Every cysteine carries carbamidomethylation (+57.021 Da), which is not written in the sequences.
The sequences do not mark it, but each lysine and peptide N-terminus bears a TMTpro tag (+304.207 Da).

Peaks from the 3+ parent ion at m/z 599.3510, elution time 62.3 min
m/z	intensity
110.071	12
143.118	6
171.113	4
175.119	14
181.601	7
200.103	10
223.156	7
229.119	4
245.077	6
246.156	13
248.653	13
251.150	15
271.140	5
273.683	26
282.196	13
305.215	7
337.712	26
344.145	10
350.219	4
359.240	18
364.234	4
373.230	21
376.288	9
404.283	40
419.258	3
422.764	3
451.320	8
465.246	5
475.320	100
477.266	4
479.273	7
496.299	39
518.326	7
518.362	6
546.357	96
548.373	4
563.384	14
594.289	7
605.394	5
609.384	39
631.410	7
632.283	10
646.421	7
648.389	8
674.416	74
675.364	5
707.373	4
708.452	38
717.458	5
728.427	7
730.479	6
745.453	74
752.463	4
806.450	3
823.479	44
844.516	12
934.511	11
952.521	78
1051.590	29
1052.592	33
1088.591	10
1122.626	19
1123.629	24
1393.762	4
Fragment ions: 175.119 (y1+), 246.156 (y2+), 359.240 (y3+), 496.299 (y4+), 248.653 (y4++), 609.384 (y5+), 708.452 (y6+), 823.479 (y7+), 952.521 (y8+), 1051.590 (y9+), 1122.626 (y10+), 404.283 (b1+), 475.320 (b2+), 546.357 (b3+), 674.416 (b4+), 745.453 (b5+), 844.516 (b6+), 1088.591 (b8+), 479.273 (y4-NH3+), 806.450 (y7-NH3+), 934.511 (y8-H2O+), 728.427 (b5-NH3+), 376.288 (a1+), 518.362 (a3+), 646.421 (a4+), 717.458 (a5+), 143.118 (internal-AV-CO), 171.113 (internal-AV), 200.103 (internal-AQ), 223.156 (internal-LH-CO), 229.119 (internal-VE), 245.077 (internal-ED), 251.150 (internal-LH), 271.140 (internal-AAQ), 344.145 (internal-VED), 350.219 (internal-VLH), 364.234 (internal-LHI), 465.246 (internal-DVLH), 110.071 (immonium H), 305.215 (intact tag), 1052.592 (y9+ 13C), 1123.629 (y10+ 13C)
Candidate: VAAQAVEDVLHIAR (prob. 0.99)
Modified residues: only the fixed ones | Molecular formula: C73[13C]7H135N21[15N]2O23 | Monoisotopic mass: 1795.0277 Da | Precursor error: +1.9 ppm | Intensity explained: 83% | Bonds covered: 13 of 13 | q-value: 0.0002 | Protein: NAD kinase 2, mitochondrial (Nadk2, Q8C5H8) | Species: Mus musculus | Residues the ladder does not order: none

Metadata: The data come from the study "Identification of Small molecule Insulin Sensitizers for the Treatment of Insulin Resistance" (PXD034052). The sample was obtained from Mus musculus. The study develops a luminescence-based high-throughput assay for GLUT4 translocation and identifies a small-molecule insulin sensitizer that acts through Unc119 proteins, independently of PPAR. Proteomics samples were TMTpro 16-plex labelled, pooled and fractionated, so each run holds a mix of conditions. Conditions of this sample: multiplex: pooled TMTpro-16plex channels of mixed experimental conditions. Digested with trypsin. Fragment spectra were generated by HCD and measured on Orbitrap Eclipse.